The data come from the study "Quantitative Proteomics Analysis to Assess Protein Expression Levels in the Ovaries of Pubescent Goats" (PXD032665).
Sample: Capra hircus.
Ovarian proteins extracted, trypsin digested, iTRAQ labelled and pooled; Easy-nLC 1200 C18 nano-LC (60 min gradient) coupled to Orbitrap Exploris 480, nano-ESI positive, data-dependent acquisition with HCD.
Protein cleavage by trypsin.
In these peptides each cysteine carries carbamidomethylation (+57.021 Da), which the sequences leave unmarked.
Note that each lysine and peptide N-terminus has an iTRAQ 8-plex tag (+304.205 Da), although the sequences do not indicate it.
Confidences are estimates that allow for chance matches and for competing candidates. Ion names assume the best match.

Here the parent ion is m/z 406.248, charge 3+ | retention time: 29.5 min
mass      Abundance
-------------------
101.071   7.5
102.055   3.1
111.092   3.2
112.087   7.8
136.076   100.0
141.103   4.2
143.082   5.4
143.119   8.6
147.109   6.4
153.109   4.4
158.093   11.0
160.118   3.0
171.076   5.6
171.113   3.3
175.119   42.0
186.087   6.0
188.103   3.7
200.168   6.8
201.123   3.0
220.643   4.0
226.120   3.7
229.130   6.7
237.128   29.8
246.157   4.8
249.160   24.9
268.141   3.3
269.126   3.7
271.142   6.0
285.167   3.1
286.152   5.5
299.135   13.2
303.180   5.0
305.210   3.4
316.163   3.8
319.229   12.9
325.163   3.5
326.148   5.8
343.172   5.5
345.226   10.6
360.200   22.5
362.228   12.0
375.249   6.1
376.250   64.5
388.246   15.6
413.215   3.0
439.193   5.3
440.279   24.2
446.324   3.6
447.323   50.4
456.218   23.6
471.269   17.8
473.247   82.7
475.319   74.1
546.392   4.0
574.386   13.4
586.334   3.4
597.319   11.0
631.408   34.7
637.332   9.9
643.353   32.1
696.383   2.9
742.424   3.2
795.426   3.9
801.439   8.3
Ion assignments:
| m/z | ion |
|---|---|
| 175.119 | y1 |
| 303.180 | y2 |
| 360.200 | y3 |
| 473.247 | y4 |
| 237.128 | y4²⁺ |
| 586.334 | y5 |
| 643.353 | y6 |
| 742.424 | y7 |
| 475.319 | b2 |
| 574.386 | b3 |
| 631.408 | b4 |
| 158.093 | y1-NH3 |
| 285.167 | y2-H2O |
| 286.152 | y2-NH3 |
| 343.172 | y3-NH3 |
| 456.218 | y4-NH3 |
| 447.323 | a2 |
| 546.392 | a3 |
| 143.082 | int P(+15.99)G-CO |
| 143.119 | int GL-CO |
| 171.076 | int P(+15.99)G |
| 171.113 | int GL |
| 186.087 | int GQ |
| 299.135 | int P(+15.99)GQ |
| 101.071 | Q immonium |
| 112.087 | R-NH3 immonium |
Peptide matches: {"GIVGLP(+15.99)GQR": "90%"}
Calculated mass: 1215.7242 Da
Cleavages seen: 7 of 8
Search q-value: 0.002
Precursor neutral mass: 1215.722 Da